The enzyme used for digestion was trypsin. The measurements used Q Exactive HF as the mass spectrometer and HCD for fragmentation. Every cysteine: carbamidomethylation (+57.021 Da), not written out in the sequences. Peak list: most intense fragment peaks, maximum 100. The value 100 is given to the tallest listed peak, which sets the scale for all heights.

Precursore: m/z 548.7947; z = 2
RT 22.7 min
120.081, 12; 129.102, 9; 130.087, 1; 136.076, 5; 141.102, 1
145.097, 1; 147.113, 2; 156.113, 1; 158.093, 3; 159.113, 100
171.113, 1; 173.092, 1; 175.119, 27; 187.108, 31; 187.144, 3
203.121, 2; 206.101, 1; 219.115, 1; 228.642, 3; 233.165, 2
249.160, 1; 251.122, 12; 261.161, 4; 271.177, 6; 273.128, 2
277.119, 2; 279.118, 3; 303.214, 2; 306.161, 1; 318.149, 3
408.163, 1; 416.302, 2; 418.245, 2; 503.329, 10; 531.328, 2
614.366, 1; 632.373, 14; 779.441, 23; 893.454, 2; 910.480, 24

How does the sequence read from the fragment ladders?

Given a precursor m/z of 548.7947 and a charge of 2+, the neutral mass equals 1095.575 Da.

y series from the C-terminal end, starting value H2O + H+ (19.018):
y1 175.119: +156.101 = R
y2 303.214: +128.095 = K
y3 416.302: +113.088 = L/I
y4 503.329: +87.027 = S
y5 632.373: +129.044 = E
y6 779.441: +147.068 = F
y7 910.480: +131.039 = M
MH+ minus the last y ion: 186.10 = perhaps S + V (order unknown)

b series (read from the N-terminus; start 1.007, a proton):
b2 187.108: +186.101 = perhaps S + V (order unknown)
b3 318.149: +131.041 = M

These steps get as far as [186.101]MFESLKR, leaving the gaps open. Each L may be isoleucine.

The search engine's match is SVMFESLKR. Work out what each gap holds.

SV weighs 186.100, for the gap of 186.101.
Peptide mass: 1095.575 Da (calculated).

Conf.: very high, 99%
Peaks accounted for:
  120.08 Imm-F
  158.09 y_1-NH3
  159.11 a_2
  175.12 y_1
  187.11 b_2
  251.12 int MF-CO
  277.12 int FE
  279.12 int MF
  303.21 y_2
  318.15 b_3
  416.30 y_3
  503.33 y_4
  614.37 y_5-H2O
  632.37 y_5
  779.44 y_6
  893.45 y_7-NH3
  910.48 y_7